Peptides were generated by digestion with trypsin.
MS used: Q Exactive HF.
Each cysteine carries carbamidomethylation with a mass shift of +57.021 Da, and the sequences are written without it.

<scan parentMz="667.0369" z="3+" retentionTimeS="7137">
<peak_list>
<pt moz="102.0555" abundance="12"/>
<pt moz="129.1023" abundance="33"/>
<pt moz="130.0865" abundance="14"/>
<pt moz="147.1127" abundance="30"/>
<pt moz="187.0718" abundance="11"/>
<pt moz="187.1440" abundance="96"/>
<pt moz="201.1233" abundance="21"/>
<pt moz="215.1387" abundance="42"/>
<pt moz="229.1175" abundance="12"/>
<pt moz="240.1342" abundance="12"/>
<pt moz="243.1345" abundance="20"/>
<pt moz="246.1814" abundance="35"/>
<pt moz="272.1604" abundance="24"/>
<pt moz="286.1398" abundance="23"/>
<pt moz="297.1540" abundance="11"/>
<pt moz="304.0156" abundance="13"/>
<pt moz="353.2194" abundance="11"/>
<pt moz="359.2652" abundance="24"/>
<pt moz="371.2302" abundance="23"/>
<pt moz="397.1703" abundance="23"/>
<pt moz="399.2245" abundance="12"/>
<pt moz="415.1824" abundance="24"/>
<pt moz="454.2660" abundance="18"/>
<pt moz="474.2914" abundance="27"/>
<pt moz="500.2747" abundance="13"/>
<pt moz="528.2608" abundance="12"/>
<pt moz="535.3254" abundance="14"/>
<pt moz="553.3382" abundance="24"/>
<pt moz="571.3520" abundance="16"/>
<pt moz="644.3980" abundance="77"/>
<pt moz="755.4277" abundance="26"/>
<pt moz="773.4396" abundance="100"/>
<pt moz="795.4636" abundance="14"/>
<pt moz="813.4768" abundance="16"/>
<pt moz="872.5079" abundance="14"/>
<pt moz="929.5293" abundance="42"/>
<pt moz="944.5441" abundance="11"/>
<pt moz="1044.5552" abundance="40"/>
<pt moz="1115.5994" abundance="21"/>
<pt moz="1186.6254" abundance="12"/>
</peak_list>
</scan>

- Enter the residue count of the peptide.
  It contains 20 residues.

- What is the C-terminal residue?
  That is lysine (K).

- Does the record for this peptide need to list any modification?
  Yes - deamidation on N11.

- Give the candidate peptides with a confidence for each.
  TLGVTVLEAAN[+0.9840]GVEGLDIVK, probability 0.99

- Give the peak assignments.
  147.1127  y1 +K
246.1814  y2 +V
359.2652  y3 +I
474.2914  y4 +D
644.3980  y6 +GL
773.4396  y7 +E
872.5079  y8 +V
929.5293  y9 +G
1044.5552  y10 +N[+0.9840]
1115.5994  y11 +A
1186.6254  y12 +A
215.1387  b2 +TL
272.1604  b3 +G
371.2302  b4 +V
813.4768  b8
129.1023  y1-H2O
130.0865  y1-NH3
755.4277  y7-H2O
353.2194  b4-H2O
454.2660  b5-H2O
553.3382  b6-H2O
795.4636  b8-H2O
187.1440  a2
187.0718  AN[+0.9840] internal
201.1233  VT internal
229.1175  VE internal
243.1345  LE internal
286.1398  GVE internal
399.2245  VEGL internal
415.1824  EGLD internal
102.0555  imm(E)

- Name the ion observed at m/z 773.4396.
  m/z 773.4396 is assigned as y7, that is, the last 7 residues (EGLDIVK), charge 1+.

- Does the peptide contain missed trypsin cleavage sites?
  Missed sites: 0.

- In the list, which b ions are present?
  b2, b3, b4 and b8.

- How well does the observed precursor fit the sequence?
  The m/z should be 667.0368 in theory, so the error is +0.2 ppm.